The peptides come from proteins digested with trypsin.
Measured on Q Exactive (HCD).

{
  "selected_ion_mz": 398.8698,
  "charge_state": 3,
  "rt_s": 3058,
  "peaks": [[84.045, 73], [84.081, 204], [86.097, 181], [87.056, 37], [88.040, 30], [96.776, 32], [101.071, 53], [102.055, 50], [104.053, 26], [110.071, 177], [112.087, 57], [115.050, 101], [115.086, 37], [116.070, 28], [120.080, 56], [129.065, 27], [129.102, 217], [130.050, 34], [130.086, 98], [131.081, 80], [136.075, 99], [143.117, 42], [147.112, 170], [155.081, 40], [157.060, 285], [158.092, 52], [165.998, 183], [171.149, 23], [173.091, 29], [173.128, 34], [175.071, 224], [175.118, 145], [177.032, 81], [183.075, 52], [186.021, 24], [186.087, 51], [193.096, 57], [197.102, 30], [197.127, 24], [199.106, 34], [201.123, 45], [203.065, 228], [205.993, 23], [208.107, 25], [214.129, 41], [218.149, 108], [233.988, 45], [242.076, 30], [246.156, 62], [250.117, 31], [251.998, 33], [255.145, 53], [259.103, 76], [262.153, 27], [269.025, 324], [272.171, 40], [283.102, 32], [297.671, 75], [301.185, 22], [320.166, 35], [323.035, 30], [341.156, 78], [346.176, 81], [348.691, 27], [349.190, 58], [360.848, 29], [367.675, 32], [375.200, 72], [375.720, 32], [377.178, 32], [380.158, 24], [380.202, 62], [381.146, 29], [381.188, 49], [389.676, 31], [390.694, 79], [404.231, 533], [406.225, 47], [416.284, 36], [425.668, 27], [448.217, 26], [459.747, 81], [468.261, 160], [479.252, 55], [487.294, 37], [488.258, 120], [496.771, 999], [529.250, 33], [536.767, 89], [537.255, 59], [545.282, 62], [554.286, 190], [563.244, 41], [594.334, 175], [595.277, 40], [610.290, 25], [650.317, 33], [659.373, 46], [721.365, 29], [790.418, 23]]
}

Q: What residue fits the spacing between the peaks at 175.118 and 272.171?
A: Gap 97.053: proline (P), residue mass 97.053.

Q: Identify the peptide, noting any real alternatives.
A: SDGQGRPPGAPR
Probability correct: 0.99

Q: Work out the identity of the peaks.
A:
- 84.045: imm Q-NH3
- 88.040: imm D
- 101.071: imm Q
- 112.087: imm R-NH3
- 158.092: y1-NH3
- 175.071: a2
- 175.118: y1
- 203.065: b2
- 242.076: b3-H2O
- 255.145: y2-NH3
- 272.171: y2
- 297.671: y6²⁺
- 375.720: y7²⁺
- 389.676: b8-NH3²⁺
- 404.231: y8²⁺
- 459.747: y9-NH3²⁺
- 468.261: y9²⁺
- 488.258: y10-NH3²⁺
- 496.771: y10²⁺
- 545.282: y11-H2O²⁺
- 554.286: y11²⁺
- 594.334: y6